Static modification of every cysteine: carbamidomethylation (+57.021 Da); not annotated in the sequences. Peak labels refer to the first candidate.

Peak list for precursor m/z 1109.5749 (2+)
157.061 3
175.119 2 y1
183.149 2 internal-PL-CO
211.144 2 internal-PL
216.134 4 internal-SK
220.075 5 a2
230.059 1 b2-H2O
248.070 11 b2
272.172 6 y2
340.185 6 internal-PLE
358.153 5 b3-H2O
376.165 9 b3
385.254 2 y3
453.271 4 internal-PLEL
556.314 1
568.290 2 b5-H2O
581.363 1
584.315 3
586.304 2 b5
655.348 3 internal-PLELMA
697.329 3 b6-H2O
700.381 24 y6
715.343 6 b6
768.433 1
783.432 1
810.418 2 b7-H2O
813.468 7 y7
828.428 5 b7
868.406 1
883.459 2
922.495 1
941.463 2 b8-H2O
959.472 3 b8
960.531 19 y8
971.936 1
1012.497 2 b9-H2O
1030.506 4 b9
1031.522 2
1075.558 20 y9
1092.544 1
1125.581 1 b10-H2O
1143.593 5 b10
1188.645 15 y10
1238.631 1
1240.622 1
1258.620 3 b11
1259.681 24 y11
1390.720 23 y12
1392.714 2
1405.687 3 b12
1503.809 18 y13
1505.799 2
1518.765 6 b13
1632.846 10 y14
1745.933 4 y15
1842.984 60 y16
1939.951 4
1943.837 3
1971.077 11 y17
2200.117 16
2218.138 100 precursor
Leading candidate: CSKPLELMAIDFLPSMLPR
Est. probability: 0.99
Formula: C99H164N24O27S3
Calculated mass: 2217.1360 Da
Precursor mass error: -0.3 ppm
Intensity explained: 90%
Bonds covered: 15 of 18
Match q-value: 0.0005
Protein match: Saccharopine dehydrogenase [NAD(+), L-lysine-forming] (NEMVEDRAFT_v1g165768, A7S2W5)
Order taken from the database: C1-S2, P14-M16

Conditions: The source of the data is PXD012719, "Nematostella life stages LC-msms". Organism(s): Nematostella vectensis. The proteins had been digested by trypsin. Analysis was carried out on Q Exactive. These are deconvoluted peaks, so an ion of higher charge, the precursor included, can appear at its 1+ m/z.